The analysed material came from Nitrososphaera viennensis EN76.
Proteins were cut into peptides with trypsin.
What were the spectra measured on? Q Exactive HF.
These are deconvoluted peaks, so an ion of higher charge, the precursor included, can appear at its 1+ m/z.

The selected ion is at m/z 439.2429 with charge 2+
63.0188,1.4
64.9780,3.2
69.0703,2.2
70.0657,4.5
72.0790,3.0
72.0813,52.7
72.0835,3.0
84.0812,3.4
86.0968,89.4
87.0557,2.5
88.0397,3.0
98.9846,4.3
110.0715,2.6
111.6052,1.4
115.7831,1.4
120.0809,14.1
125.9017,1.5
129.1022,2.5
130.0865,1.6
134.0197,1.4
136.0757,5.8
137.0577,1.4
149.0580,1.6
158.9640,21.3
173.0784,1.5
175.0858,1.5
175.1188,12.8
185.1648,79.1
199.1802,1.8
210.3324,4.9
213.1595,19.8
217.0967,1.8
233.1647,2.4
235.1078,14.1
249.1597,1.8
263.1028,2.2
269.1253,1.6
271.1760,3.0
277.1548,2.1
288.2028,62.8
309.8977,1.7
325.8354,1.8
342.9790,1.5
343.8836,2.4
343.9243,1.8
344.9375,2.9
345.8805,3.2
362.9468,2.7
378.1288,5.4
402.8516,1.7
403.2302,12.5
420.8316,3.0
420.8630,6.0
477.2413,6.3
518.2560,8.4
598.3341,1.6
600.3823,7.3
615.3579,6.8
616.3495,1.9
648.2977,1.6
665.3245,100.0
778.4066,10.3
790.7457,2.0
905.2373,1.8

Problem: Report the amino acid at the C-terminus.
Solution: Arginine, R.

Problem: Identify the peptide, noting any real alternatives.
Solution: VIFDDLR (0.99)

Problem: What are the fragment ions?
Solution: y5 at 665.3245, imm L/I at 86.0968, a2 at 185.1648, y2 at 288.2028, imm V at 72.0813, b2 at 213.1595, imm F at 120.0809, internal FD-28 at 235.1078, y1 at 175.1188, y3 at 403.2302, y6 at 778.4066, y4 at 518.2560, internal FDD at 378.1288, y2-17 at 271.1760, imm D at 88.0397, internal FD at 263.1028, y5-17 at 648.2977

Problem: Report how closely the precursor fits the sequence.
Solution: With a calculated m/z of 439.2425, the error comes to +0.8 ppm.

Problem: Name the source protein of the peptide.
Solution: Uncharacterized protein (NVIE_023940, A0A060HNA3), residues 274 to 280.